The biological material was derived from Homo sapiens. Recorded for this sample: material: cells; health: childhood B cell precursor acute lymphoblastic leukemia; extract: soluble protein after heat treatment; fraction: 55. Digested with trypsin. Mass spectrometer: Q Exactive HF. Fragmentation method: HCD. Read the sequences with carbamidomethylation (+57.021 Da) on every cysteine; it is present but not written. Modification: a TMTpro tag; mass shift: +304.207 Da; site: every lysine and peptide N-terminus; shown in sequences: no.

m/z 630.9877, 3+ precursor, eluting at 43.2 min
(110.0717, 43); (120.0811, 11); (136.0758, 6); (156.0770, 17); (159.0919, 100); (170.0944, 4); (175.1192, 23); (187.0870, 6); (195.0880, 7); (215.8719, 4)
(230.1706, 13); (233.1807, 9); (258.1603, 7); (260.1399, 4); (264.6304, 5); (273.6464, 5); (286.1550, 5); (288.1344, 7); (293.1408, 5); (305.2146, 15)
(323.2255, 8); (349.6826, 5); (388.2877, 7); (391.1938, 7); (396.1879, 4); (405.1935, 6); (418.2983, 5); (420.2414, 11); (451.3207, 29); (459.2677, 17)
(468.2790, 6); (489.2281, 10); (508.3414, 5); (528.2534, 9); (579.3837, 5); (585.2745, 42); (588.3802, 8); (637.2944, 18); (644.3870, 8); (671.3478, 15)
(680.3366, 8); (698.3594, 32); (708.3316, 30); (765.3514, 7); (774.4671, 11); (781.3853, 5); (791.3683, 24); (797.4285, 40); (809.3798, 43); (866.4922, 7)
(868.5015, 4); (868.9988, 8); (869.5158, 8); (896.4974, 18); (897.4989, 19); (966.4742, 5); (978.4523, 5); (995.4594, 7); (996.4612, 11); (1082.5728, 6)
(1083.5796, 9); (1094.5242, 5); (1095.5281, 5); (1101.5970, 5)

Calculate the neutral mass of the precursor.
The value is 1889.941 Da, the product of (m/z − 1.00728) and 3.

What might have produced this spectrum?
DCGATWVVLGHSER
Certainty: confident
Other contenders: none

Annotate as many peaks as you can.
159.0919 W immonium, 110.0717 H immonium, 809.3798 b_5, 585.2745 y_5, 797.4285 y_7, 698.3594 y_6, 708.3316 b_4, 791.3683 b_5-H2O, 175.1192 y_1, 897.4989 y_8 13C, 896.4974 y_8, 637.2944 b_3, 305.2146 whole tag, 420.2414 b_1, 528.2534 y_4, 680.3366 a_4, 391.1938 y_3, 195.0880 GH internal, 995.4594 b_6, 288.1344 TW internal, 1082.5728 y_9, 781.3853 a_5, 264.6304 y_4²⁺, 1095.5281 b_7 13C, 286.1550 y_2-H2O, 349.6826 y_6²⁺, 293.1408 y_5²⁺, 1094.5242 b_7, 260.1399 TW-CO internal